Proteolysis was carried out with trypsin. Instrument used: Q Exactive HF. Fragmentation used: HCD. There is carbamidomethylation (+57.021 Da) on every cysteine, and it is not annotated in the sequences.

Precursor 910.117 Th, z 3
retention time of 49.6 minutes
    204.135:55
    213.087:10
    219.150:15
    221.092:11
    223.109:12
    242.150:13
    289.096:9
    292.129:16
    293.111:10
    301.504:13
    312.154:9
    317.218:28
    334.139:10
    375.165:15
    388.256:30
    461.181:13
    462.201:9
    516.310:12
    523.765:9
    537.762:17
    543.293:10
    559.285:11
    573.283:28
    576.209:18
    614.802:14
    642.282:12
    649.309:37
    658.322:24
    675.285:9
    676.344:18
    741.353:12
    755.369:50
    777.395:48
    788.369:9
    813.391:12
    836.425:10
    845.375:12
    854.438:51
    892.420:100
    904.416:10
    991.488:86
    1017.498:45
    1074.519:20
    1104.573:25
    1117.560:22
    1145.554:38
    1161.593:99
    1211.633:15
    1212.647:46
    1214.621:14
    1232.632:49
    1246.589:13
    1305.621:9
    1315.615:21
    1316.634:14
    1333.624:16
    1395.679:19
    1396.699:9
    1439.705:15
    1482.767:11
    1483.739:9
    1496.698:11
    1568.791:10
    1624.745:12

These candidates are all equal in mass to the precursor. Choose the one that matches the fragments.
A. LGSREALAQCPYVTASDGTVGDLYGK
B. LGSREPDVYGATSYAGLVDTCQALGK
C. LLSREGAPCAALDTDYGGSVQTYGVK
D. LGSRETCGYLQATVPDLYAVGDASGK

Which one? B, LGSREPDVYGATSYAGLVDTCQALGK. Matched ions (b and y): 2 for A, 24 for B, 1 for C and 2 for D.

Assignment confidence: 0.99
Assigned peaks: 204.135: y2 | 213.087: int PD | 221.092: int YG | 242.150: int AGL | 289.096: int CQ | 292.129: int YGA | 312.154: int PDV | 317.218: y3 | 388.256: y4 | 461.181: int TCQA | 516.310: y5 | 537.762: b10++ | 543.293: b5 | 573.283: b11++ | 614.802: b12-H2O++ | 658.322: b13-H2O++ | 676.344: y6 | 755.369: b7 | 777.395: y7 | 836.425: b8-H2O | 854.438: b8 | 892.420: y8 | 991.488: y9 | 1017.498: b9 | 1074.519: b10 | 1104.573: y10 | 1117.560: a11 | 1145.554: b11 | 1161.593: y11 | 1214.621: y12-H2O | 1232.632: y12 | 1246.589: b12 | 1315.615: b13-H2O | 1333.624: b13 | 1395.679: y13 | 1496.698: b14 | 1624.745: b16